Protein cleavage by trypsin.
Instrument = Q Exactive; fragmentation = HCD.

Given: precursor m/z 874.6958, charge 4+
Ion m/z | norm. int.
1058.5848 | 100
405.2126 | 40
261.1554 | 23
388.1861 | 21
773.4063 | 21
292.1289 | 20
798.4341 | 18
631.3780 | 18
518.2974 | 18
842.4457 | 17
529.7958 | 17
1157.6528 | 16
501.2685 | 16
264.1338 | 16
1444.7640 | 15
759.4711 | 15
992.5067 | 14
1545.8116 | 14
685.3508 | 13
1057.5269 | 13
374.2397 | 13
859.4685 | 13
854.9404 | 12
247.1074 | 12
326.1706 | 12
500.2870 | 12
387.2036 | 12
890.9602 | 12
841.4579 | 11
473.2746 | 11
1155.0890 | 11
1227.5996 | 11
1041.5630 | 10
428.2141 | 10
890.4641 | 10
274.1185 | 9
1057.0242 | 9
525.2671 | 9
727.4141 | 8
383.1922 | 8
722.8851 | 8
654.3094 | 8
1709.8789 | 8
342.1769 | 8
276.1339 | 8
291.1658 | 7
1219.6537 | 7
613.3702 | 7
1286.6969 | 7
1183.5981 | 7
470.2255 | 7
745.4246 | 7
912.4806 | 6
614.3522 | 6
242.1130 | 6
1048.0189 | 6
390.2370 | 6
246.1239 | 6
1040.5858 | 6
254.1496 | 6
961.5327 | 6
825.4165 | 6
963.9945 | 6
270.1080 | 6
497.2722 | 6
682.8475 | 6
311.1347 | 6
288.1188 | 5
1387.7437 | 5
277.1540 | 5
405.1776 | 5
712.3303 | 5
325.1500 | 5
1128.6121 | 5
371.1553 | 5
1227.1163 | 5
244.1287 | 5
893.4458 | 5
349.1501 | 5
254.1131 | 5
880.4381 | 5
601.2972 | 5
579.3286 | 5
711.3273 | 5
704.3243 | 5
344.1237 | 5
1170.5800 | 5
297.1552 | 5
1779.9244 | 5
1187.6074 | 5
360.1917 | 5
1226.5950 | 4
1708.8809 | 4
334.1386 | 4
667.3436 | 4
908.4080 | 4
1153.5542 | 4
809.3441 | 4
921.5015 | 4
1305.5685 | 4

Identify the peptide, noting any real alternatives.
QYLILNNPSSGPVEGFAYTGTEVPSDKGSIINK
Chance of being right: 0.99
Next best: -

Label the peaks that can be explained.
y2 261.1554
y3 374.2397
y7 759.4711
y9 961.5327
y10 1058.5848
y10++ 529.7958
y11 1157.6528
y11++ 579.3286
y12 1286.6969
y13 1387.7437
y14 1444.7640
y14++ 722.8851
y15 1545.8116
y15++ 773.4063
y16 1708.8809
y16++ 854.9404
y17 1779.9244
y17++ 890.4641
y18++ 963.9945
y19++ 992.5067
y20++ 1057.0242
y22++ 1155.0890
y23++ 1183.5981
y24++ 1227.1163
b2 292.1289
b3 405.2126
b4 518.2974
b5 631.3780
b6 745.4246
b7 859.4685
b11 1187.6074
y2-NH3 244.1287
y10-NH3 1041.5630
y20-H2O++ 1048.0189
b2-H2O 274.1185
b3-H2O 387.2036
b3-NH3 388.1861
b4-H2O 500.2870
b4-NH3 501.2685
b5-H2O 613.3702
b5-NH3 614.3522
b6-H2O 727.4141
b7-H2O 841.4579
b7-NH3 842.4457
b11-NH3 1170.5800
a2 264.1338
internal SGP 242.1130
internal GPV 254.1496
internal GTE-H2O 270.1080
internal GFA 276.1339
internal YL 277.1540
internal GTE 288.1188
internal PVE 326.1706
internal EGF 334.1386
internal LNN 342.1769
internal GPVE 383.1922
internal YLI 390.2370
internal EGFA 405.1776
internal PSDK 428.2141
internal PSSGPV 525.2671
internal PVEGFA 601.2972
y17++ iso1 890.9602
y20++ iso1 1057.5269
y16 iso1 1709.8789

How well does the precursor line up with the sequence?
Computed m/z 874.6965, giving -0.8 ppm error.

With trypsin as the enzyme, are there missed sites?
The sequence shows 1: after K27.

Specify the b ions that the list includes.
b2, b3, b4, b5, b6, b7 and b11.

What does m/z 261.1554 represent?
At m/z 261.1554: y2, corresponding to the last 2 residues (NK), charge 1+.